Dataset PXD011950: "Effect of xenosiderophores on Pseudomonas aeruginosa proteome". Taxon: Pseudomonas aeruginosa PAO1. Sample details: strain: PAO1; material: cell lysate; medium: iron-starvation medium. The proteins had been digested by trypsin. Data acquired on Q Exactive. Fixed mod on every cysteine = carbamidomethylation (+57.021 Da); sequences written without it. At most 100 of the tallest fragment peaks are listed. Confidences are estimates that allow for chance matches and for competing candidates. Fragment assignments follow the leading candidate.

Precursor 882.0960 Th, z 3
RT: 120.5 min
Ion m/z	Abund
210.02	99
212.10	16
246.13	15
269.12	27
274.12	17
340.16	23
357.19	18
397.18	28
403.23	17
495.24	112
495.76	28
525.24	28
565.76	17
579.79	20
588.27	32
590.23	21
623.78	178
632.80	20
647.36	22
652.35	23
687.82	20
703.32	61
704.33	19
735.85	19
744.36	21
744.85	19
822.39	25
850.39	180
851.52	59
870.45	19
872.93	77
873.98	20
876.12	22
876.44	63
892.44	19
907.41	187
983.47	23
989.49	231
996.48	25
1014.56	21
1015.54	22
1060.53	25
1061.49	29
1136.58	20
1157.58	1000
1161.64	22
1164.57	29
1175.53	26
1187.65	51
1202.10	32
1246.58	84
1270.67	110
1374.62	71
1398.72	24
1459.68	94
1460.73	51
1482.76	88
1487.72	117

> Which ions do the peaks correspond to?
{"403.23": "y3", "647.36": "y5", "892.44": "y7", "989.49": "y8", "495.24": "y8^2+", "1060.53": "y9", "1157.58": "y10", "1270.67": "y11", "1398.72": "y12", "590.23": "b5", "703.32": "b6", "850.39": "b7", "907.41": "b8", "1061.49": "b10", "1175.53": "b11", "588.27": "b11^2+", "1246.58": "b12", "623.78": "b12^2+", "1374.62": "b13", "687.82": "b13^2+", "1487.72": "b14", "744.36": "b14^2+", "735.85": "b14-NH3^2+", "822.39": "a7", "212.10": "int PN", "269.12": "int PGN", "340.16": "int PGNA"}

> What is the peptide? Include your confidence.
- CSRGELFGPGNAQLPAPNMLMIDR: almost certain

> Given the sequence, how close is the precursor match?
-2.2 ppm, based on a calculated m/z of 882.0979.

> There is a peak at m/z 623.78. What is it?
You are looking at b12^2+ at m/z 623.78, which corresponds to the first 12 residues (CSRGELFGPGNA), charge 2+.